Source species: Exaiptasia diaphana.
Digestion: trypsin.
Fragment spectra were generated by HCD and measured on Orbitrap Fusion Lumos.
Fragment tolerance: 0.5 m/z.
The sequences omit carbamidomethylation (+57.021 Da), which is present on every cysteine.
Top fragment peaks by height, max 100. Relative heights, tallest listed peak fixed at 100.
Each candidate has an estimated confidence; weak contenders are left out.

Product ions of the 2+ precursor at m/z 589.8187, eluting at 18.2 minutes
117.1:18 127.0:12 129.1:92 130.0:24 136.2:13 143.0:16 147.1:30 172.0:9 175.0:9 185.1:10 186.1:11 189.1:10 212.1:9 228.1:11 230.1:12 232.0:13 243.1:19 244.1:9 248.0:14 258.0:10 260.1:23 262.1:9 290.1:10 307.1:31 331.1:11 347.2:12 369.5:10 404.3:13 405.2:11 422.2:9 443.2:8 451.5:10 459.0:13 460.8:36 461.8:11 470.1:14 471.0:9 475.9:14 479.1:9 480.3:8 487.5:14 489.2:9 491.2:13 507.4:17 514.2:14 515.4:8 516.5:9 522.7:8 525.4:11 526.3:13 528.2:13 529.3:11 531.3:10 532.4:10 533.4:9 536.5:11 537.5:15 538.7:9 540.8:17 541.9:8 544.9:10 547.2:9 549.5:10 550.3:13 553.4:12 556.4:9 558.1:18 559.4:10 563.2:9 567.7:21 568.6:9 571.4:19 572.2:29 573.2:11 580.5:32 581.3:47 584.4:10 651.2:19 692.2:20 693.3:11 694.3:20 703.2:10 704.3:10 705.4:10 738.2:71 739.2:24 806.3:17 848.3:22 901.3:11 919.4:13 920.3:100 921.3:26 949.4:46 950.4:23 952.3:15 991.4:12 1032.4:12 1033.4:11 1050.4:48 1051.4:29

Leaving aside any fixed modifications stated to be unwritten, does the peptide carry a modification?
No, there is none to report.

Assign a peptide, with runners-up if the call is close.
KTTGVSEESLK - almost certain

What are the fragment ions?
129.1 y1-H2O+, 1050.4 y10+, 949.4 y9+, 580.5 precursor-H2O++, 147.1 y1+, 1051.4 y10+ iso1, 950.4 y9+ iso1, 260.1 y2+, 848.3 y8+, 692.2 y6+, 243.1 y2-NH3+, 919.4 b9+, 347.2 y3+, 230.1 b2+, 1032.4 b10+, 693.3 y6+ iso1, 331.1 b3+, 703.2 b7+, 212.1 b2-H2O+

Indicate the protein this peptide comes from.
Spectrin alpha chain (A0A913XIN2), residues 2256 to 2266.